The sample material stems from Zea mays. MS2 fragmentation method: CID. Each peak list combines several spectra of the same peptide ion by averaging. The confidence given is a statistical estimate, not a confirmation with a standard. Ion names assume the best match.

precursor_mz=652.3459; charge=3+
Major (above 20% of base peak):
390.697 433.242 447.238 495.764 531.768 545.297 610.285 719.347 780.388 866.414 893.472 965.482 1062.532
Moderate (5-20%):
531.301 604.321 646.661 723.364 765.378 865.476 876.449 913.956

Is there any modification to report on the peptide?
Yes, the peptide has deamidation on N13.

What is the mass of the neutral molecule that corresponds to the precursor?
With 1.00728 as the proton mass, (m/z − 1.00728) × 3 = 1954.016 Da.

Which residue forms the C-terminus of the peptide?
Lysine, symbol K.

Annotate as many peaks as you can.
604.321 -> y6, 719.347 -> y7, 866.414 -> y8, 965.482 -> y9, 1062.532 -> y10, 531.768 -> y10^2, 913.956 -> y18^2, 610.285 -> b6, 723.364 -> b7, 780.388 -> b8, 390.697 -> b8^2, 893.472 -> b9, 447.238 -> b9^2, 495.764 -> b10^2, 545.297 -> b11^2, 876.449 -> b9-NH3, 865.476 -> a9, 646.661 -> precursor-NH3^3

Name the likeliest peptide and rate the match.
KGGTEHLGLPVFN[Deamidated]SVAEAK, high, 99%

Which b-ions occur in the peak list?
b6, b7, b8, b9, b10 and b11.

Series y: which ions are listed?
y6, y7, y8, y9, y10 and y18.

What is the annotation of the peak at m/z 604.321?
The ion y6 accounts for m/z 604.321: the last 6 residues (SVAEAK), charge 1+.